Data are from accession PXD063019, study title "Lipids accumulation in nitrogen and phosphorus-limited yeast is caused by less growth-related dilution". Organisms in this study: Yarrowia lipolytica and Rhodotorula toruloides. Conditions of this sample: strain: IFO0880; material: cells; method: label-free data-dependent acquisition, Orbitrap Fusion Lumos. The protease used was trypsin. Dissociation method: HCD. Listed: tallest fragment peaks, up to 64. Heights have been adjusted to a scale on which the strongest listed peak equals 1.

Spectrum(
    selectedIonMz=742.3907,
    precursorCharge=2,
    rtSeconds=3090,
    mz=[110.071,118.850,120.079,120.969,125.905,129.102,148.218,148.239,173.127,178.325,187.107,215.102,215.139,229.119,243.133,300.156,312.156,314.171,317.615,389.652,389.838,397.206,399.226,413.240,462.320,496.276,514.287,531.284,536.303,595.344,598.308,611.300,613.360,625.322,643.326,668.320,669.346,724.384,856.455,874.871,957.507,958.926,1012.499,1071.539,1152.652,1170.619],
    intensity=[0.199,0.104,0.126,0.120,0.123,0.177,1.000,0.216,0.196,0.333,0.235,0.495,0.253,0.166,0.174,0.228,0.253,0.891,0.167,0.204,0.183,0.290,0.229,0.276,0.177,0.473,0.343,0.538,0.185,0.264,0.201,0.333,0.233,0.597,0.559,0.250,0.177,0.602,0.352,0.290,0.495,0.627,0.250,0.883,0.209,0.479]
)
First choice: DVVVNTLPDSPATR
Chance of being right: 90%
Mods: none; Elemental formula: C63H106N18O23; Precursor error: -0.7 ppm; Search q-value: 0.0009; Peptide ends: one end was not made by the enzyme; Residues whose order the peaks leave open: D1-V2, L7-D9, S10-R14
Ions assigned: 187.107 -> a2; 215.102 -> b2; 314.171 -> b3; 413.240 -> b4; 531.284 -> y5; 611.300 -> b6-NH3; 724.384 -> b7-NH3; 856.455 -> y8; 957.507 -> y9; 1071.539 -> y10; 1170.619 -> y11